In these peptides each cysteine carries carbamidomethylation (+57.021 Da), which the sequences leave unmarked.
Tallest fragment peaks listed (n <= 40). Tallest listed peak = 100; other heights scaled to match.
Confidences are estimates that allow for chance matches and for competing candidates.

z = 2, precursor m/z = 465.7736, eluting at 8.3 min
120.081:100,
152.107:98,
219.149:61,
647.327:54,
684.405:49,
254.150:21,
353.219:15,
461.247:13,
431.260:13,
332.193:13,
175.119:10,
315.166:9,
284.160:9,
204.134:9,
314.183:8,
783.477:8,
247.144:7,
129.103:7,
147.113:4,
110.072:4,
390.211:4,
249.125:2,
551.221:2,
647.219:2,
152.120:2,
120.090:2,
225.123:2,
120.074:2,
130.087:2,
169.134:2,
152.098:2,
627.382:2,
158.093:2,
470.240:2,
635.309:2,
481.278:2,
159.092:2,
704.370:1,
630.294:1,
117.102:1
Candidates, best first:
  FVGK[Crotonyl]VQGK, 99%
Modifications: crotonylation on K4
Molecular formula: C44H71N11O11
Mass error: -0.9 ppm
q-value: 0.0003
Source protein: Exoribonuclease 2 (rnb, Q8X7D6)
Order taken from the database: none
Interpreted peaks:
immonium F 120.081
a2 219.149
y6 684.405
int. GK[Crotonyl] 254.150
int. VGK[Crotonyl] 353.219
y4 431.260
y3 332.193
y3-NH3 315.166
y2 204.134
y3-H2O 314.183
y7 783.477
b2 247.144
y1-H2O 129.103
y1 147.113
y1-NH3 130.087
y5 627.382
int. GK[Crotonyl]VQ 481.278

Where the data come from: The sample was taken from Escherichia coli. Sample conditions: material: whole-cell protein; genotype: wild type; extract: crotonyl-lysine peptide enrichment. The proteins underwent trypsin digestion. MS/MS on Q Exactive, fragmentation by HCD.